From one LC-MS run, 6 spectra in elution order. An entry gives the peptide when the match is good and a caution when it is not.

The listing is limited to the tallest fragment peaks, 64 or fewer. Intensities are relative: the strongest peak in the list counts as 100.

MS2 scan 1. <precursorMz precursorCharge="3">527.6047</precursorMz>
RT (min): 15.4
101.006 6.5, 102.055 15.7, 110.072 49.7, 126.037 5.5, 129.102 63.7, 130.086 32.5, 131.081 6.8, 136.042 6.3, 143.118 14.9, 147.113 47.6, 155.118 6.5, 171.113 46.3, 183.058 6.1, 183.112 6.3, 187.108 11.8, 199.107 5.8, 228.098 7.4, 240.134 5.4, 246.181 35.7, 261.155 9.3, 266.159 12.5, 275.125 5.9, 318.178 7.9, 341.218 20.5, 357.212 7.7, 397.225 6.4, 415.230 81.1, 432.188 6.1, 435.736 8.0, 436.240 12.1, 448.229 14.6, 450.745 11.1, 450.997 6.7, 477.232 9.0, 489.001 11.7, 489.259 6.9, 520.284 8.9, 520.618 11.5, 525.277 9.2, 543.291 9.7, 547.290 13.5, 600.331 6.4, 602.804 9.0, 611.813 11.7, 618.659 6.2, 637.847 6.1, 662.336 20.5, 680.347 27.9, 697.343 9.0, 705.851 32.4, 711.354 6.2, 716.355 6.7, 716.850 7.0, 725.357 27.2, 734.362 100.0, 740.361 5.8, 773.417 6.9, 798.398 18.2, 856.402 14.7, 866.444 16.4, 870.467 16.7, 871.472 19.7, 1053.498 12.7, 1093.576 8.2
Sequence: IGSTENLK(cm)HQPGGGK [0.75]
What each peak is: 102.06 [imm E] | 110.07 [imm H] | 129.10 [y1-H2O] | 130.09 [y1-NH3] | 131.08 [y3++] | 143.12 [a2] | 147.11 [y1] | 171.11 [b2] | 187.11 [y2-NH3] | 240.13 [b3-H2O] | 261.16 [y3] | 318.18 [y4] | 415.23 [y5] | 543.29 [y6] | 547.29 [y10++] | 602.80 [y11-H2O++] | 611.81 [y11++] | 662.34 [y12++] | 680.35 [y7] | 705.85 [y13++] | 725.36 [y14-H2O++] | 734.36 [y14++] | 866.44 [y8] | 1093.58 [y10]

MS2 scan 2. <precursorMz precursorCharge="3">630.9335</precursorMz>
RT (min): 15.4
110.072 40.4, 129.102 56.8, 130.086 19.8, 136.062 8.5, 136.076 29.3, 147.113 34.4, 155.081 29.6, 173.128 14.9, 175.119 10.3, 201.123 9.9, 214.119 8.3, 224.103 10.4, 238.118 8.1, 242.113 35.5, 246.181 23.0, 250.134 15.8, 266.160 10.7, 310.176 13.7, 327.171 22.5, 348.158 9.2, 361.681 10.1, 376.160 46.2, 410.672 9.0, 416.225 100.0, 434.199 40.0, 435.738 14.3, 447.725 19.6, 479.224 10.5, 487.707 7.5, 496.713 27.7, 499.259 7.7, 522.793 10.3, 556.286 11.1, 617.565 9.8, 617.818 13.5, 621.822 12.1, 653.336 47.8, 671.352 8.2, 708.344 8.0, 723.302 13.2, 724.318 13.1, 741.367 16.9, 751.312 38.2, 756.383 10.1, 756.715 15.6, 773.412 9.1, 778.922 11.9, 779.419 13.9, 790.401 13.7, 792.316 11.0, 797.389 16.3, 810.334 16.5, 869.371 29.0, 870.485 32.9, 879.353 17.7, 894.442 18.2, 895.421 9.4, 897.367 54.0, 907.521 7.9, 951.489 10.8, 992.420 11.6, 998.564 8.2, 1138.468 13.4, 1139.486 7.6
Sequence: SGDRSGYSSPGSPGT(ph)PGSR at M+2 [0.99]
What each peak is: 136.08 [imm Y] | 155.08 [int(PG)] | 175.12 [y1] | 224.10 [int(SPG-H2O)] | 242.11 [int(SPG)] | 250.13 [y5-H3PO4++] | 327.17 [y7-H3PO4++] | 376.16 [y7++] | 410.67 [y8-H2O++] | 416.23 [y4] | 447.73 [y10-H3PO4++] | 487.71 [y10-H2O++] | 496.71 [y10++] | 499.26 [y5-H3PO4] | 556.29 [y6-H3PO4] | 653.34 [y7-H3PO4] | 723.30 [b7] | 751.31 [y7] | 797.39 [y9-H3PO4] | 810.33 [b8] | 869.37 [a9] | 879.35 [b9-H2O] | 894.44 [y10-H3PO4] | 897.37 [b9] | 992.42 [y10] | 1138.47 [b12]

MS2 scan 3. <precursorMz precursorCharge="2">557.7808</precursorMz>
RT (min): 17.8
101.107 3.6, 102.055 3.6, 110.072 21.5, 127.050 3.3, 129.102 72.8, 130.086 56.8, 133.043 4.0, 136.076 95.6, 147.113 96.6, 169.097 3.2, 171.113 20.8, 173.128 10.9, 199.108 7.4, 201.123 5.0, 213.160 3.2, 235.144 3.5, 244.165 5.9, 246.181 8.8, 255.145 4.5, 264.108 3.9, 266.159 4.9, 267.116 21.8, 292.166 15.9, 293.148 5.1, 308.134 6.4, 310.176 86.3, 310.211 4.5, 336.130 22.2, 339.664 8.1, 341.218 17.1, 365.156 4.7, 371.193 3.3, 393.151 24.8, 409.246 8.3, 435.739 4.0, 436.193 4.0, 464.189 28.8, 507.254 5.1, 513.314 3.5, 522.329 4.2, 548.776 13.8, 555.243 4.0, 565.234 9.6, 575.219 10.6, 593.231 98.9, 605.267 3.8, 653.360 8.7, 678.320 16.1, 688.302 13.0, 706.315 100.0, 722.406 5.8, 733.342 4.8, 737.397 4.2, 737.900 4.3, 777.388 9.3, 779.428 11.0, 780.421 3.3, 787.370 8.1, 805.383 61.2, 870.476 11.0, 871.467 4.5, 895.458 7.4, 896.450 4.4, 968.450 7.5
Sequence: TD(-h2o)HGAEIVYK [0.85]
What each peak is: 101.11 [imm K] | 102.06 [imm E] | 110.07 [imm H] | 129.10 [y1-H2O] | 130.09 [y1-NH3] | 136.08 [imm Y] | 147.11 [y1] | 213.16 [int(IV)] | 292.17 [y2-H2O] | 293.15 [y2-NH3] | 308.13 [a3] | 310.18 [y2] | 336.13 [b3] | 365.16 [a4] | 371.19 [int(GAEI)] | 393.15 [b4] | 409.25 [y3] | 436.19 [a5] | 464.19 [b5] | 507.25 [y9++] | 522.33 [y4] | 548.78 [p-H2O++] | 565.23 [a6] | 575.22 [b6-H2O] | 593.23 [b6] | 678.32 [a7] | 688.30 [b7-H2O] | 706.32 [b7] | 722.41 [y6] | 777.39 [a8] | 779.43 [y7] | 787.37 [b8-H2O] | 805.38 [b8] | 968.45 [b9]

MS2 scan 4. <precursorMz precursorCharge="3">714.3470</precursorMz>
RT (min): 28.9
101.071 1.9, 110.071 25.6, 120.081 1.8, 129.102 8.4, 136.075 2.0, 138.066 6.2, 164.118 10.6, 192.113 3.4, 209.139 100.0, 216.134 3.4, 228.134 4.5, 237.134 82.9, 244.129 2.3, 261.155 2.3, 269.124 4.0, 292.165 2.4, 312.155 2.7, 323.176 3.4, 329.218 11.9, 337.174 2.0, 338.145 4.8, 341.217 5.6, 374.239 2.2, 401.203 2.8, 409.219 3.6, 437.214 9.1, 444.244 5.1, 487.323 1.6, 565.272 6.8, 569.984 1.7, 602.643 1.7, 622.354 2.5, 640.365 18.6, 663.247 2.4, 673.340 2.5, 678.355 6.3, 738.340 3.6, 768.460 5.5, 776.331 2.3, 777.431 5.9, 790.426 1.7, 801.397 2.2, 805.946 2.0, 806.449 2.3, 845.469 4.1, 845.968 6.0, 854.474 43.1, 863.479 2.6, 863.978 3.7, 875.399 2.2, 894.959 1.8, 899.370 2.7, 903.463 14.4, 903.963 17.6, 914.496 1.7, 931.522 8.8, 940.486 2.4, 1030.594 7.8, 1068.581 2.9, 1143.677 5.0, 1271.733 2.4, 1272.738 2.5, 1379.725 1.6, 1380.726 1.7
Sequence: HVPGGGS(ph)VQIVYKPVDLS(ph)K at M+1 [0.99]
What each peak is: 101.07 [imm Q] | 110.07 [imm H] | 129.10 [y1-H2O] | 136.08 [imm Y] | 209.14 [a2] | 216.13 [y2-H3PO4] | 228.13 [int(VQ)] | 237.13 [b2] | 244.13 [b6-H2O++] | 269.12 [int(PGGG)] | 292.17 [int(YK)] | 312.16 [int(PVD)] | 329.22 [y3-H3PO4] | 337.17 [b8-H3PO4++] | 341.22 [int(VQI)] | 401.20 [b9-H3PO4++] | 444.24 [y4-H3PO4] | 640.37 [y6-H3PO4] | 673.34 [b8-H3PO4] | 738.34 [y6] | 768.46 [y7-H3PO4] | 801.40 [b9-H3PO4] | 875.40 [y15++] | 899.37 [b9] | 903.46 [y17-H3PO4++] | 903.96 [y17-H3PO4++ 13C] | 914.50 [b10-H3PO4] | 931.52 [y8-H3PO4] | 1030.59 [y9-H3PO4] | 1143.68 [y10-H3PO4] | 1271.73 [y11-H3PO4] | 1272.74 [y11-H3PO4 13C]

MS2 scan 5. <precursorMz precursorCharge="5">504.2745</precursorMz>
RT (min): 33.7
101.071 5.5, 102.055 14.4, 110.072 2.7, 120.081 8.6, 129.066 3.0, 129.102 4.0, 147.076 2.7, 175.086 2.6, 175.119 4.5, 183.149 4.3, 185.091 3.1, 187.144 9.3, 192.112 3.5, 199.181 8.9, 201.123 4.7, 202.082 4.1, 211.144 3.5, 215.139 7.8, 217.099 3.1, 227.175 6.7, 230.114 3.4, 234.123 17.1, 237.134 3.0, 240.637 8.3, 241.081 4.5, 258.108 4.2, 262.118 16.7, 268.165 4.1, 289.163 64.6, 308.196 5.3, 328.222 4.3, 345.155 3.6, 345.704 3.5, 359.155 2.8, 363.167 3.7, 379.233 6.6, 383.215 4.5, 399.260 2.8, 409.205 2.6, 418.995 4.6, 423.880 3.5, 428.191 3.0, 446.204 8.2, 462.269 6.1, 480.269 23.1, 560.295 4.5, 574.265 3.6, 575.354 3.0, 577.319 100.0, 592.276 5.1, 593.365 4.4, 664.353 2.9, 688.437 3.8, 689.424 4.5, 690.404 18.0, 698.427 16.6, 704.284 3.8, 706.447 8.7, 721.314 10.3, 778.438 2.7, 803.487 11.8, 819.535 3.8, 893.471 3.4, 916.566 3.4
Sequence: NFTTQELSSNPPLATILIPPHAR [0.99]
What each peak is: 101.07 [imm Q] | 102.06 [imm E] | 110.07 [imm H] | 120.08 [imm F] | 175.12 [y1] | 183.15 [int(PL-CO)] | 187.14 [int(TI-CO)] | 192.11 [y3++] | 199.18 [int(IL-CO)] | 201.12 [int(LS)] | 202.08 [int(SN)] | 211.14 [int(PL)] | 215.14 [int(TI)] | 227.18 [int(IL)] | 230.11 [int(TQ)] | 234.12 [a2] | 240.64 [y4++] | 258.11 [int(QE)] | 262.12 [b2] | 289.16 [y5++] | 308.20 [int(PPL)] | 328.22 [int(TIL)] | 345.16 [b3-H2O] | 345.70 [y6++] | 359.16 [int(TQE)] | 363.17 [b3] | 379.23 [int(PPLA)] | 383.22 [y3] | 399.26 [int(LATI)] | 446.20 [b4-H2O] | 480.27 [y4] | 560.30 [y5-NH3] | 574.27 [b5-H2O] | 577.32 [y5] | 592.28 [b5] | 593.37 [int(PPLATI)] | 689.42 [y13-H2O++] | 690.40 [y6] | 698.43 [y13++] | 704.28 [b6-NH3] | 721.31 [b6] | 803.49 [y7] | 916.57 [y8]

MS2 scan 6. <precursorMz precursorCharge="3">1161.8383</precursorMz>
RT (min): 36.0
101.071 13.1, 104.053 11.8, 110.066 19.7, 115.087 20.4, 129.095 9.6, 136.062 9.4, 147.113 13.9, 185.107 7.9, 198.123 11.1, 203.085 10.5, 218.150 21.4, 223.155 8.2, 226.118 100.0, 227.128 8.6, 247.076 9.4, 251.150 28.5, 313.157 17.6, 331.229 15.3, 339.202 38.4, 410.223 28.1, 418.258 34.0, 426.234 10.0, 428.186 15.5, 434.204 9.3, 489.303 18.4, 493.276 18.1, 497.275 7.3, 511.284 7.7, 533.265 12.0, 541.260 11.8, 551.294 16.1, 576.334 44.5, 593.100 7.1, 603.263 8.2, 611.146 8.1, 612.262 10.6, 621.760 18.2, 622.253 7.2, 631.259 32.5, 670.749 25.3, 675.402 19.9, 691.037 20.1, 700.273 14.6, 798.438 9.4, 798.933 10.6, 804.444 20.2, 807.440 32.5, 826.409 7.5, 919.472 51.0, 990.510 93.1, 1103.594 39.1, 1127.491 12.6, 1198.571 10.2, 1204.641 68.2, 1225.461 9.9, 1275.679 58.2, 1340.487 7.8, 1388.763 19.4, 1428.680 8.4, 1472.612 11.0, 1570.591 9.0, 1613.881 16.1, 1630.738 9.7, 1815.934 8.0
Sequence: HLS(ph)NVS(ph)STGS(ph)IDMVDSPQLATLADEVSASLAK [0.15]; alternatively HLS(ph)NVS(ph)ST(ph)GSIDMVDSPQLATLADEVSASLAK [0.15]; alternatively HLS(ph)NVS(ph)S(ph)TGSIDMVDSPQLATLADEVSASLAK [0.15]; alternatively HLSNVS(ph)S(ph)TGS(ph)IDMVDSPQLATLADEVSASLAK [0.10]
Localization is not certain.
What each peak is under the best match: 101.07 [imm Q] | 104.05 [imm M] | 147.11 [y1] | 198.12 [int(PQ-CO)] | 218.15 [y2] | 223.16 [a2] | 226.12 [int(PQ)] | 247.08 [int(DM)] | 251.15 [b2] | 339.20 [int(PQL)] | 426.23 [int(SPQL)] | 489.30 [y5] | 511.28 [int(PQLAT)] | 576.33 [y6] | 603.26 [a5] | 631.26 [b5] | 670.75 [b12-H3PO4++] | 675.40 [y7] | 798.44 [y16-H2O++] | 798.93 [y16-NH3++] | 804.44 [y8] | 807.44 [y16++] | 919.47 [y9] | 990.51 [y10] | 1103.59 [y11] | 1204.64 [y12] | 1225.46 [b11-H3PO4] | 1275.68 [y13] | 1340.49 [b12-H3PO4] | 1388.76 [y14] | 1570.59 [b14-H3PO4] | 1613.88 [y16] | 1815.93 [y18]

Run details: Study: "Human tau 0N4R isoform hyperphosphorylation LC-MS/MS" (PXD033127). Sampled organism(s): Homo sapiens. Sample details: material: recombinant tau 0N4R protein; genotype: wild type tau; treatment: PKA then GSK-3beta phosphorylation. The protease used was trypsin. MS used: Q Exactive.